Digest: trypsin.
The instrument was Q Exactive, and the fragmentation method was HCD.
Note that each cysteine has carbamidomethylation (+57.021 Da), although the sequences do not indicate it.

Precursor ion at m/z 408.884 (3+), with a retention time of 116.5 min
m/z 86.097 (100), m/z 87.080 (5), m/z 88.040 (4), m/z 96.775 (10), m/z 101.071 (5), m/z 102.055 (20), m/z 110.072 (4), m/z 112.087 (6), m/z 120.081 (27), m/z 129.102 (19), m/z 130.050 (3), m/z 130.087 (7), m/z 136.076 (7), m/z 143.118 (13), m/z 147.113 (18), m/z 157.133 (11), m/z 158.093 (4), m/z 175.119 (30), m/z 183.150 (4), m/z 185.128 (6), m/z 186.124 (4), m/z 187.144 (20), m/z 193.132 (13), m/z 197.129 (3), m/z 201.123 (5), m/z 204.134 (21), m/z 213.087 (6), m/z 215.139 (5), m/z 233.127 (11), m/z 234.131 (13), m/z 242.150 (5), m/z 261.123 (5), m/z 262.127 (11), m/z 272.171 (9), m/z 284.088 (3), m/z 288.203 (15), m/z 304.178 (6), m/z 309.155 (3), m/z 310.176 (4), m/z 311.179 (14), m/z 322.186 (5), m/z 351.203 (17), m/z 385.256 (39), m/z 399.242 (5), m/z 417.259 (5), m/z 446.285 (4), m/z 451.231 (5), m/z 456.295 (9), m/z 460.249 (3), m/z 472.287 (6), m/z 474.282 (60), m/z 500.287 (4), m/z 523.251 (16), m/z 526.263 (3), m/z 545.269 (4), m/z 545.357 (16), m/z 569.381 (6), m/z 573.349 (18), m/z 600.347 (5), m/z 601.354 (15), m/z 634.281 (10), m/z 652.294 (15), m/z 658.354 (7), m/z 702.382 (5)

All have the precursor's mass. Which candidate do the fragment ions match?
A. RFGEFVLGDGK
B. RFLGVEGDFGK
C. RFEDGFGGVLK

Final answer: B, RFLGVEGDFGK. Matched b and y ions: 3 for A, 10 for B and 2 for C.

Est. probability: 99%
Assignments:
86.097  immonium L/I
88.040  immonium D
102.055  immonium E
112.087  immonium R-17
120.081  immonium F
129.102  y1-18
130.087  y1-17
147.113  y1
186.124  y2-18
204.134  y2
262.127  y5^2
304.178  b2
351.203  y3
417.259  b3
446.285  a4
474.282  b4
523.251  y5
526.263  y10-17^2
545.357  a5
573.349  b5
634.281  y6-18
652.294  y6